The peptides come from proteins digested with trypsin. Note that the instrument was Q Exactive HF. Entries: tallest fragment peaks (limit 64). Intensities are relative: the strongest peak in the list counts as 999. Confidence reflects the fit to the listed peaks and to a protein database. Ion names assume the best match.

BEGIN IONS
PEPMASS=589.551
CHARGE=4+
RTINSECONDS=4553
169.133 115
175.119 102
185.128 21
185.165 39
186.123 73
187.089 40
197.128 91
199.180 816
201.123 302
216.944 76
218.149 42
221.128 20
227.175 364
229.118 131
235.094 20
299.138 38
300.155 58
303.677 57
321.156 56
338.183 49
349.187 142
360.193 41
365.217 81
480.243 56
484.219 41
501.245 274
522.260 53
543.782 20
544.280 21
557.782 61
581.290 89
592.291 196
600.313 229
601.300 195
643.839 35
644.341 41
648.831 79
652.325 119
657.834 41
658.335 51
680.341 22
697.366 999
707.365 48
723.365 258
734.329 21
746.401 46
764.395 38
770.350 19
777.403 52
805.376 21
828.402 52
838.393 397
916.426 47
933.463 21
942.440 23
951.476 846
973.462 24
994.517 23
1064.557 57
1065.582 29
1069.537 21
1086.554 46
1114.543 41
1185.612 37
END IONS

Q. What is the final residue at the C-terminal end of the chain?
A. Residue: arginine (R).

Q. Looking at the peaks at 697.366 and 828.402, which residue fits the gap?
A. The observed gap, 131.036, agrees with the residue mass of methionine (M), 131.040.

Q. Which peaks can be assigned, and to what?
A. 175.119 y1 | 338.183 y2 | 501.245 y3 | 600.313 y4 | 697.366 y5 | 349.187 y5++ | 828.402 y6 | 942.440 y7 | 229.118 b2 | 777.403 b7 | 522.260 b9++ | 1114.543 b10 | 557.782 b10++ | 601.300 b11++ | 657.834 b12++ | 707.365 b13++ | 764.395 b14++ | 321.156 y2-NH3 | 484.219 y3-NH3 | 680.341 y5-NH3 | 592.291 b11-H2O++ | 648.831 b12-H2O++ | 201.123 a2 | 1086.554 a10 | 169.133 int. PV-CO | 186.123 int. GK | 197.128 int. PV | 360.193 int. PVY | 658.335 b12++ isotope

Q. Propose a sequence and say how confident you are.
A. DIGKYTVHEASLVNMPVYYR (near certain, 99%)
Apparently also in the isolation window: LILDAATDFAK (2+), giving 218.149 y2 | 227.175 b2 | 365.217 y3 | 480.243 y4 | 581.290 y5 | 652.325 y6 | 723.365 y7 | 838.393 y8 | 951.476 y9 | 1064.557 y10